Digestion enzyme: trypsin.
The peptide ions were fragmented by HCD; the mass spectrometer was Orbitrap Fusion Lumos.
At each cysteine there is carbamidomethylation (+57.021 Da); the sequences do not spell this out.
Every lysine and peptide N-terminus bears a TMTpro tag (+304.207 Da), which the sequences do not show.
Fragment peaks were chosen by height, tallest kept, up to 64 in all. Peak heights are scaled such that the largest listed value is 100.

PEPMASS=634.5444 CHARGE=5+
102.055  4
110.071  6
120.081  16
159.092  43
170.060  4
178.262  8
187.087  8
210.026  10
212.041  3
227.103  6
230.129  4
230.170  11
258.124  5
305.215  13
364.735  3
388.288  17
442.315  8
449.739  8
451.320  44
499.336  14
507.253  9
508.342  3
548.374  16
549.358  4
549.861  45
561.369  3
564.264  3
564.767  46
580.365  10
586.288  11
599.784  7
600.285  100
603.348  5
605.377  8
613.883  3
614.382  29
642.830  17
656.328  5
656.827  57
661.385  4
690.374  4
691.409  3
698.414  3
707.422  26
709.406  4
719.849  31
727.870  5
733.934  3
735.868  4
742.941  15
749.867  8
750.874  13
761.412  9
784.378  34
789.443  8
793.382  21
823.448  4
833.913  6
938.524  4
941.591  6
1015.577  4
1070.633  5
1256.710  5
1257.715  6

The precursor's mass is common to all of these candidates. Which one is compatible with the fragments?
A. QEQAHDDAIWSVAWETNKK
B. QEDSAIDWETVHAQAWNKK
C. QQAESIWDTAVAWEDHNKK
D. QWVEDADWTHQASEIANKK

A. A count of matched b and y ions gives 16 for A, 3 for B, 4 for C and 3 for D.

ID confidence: very high
Annotated peaks:
m/z 102.06: E immonium
m/z 110.07: H immonium
m/z 159.09: W immonium
m/z 230.13: int(AW-CO)
m/z 258.12: int(AW)
m/z 305.22: tag ion
m/z 442.32: y2^2+
m/z 449.74: b5^2+
m/z 451.32: y1
m/z 499.34: y3^2+
m/z 507.25: b6^2+
m/z 549.86: y4^2+
m/z 564.77: b7^2+
m/z 600.29: b8^2+
m/z 605.38: y5-H2O^2+
m/z 614.38: y5^2+
m/z 656.83: b9^2+
m/z 690.37: b3
m/z 698.41: y6-H2O^2+
m/z 707.42: y6^2+
m/z 733.93: y7-H2O^2+
m/z 742.94: y7^2+
m/z 749.87: b10^2+
m/z 761.41: b4
m/z 784.38: b11-H2O^2+
m/z 793.38: b11^2+
m/z 833.91: b12-H2O^2+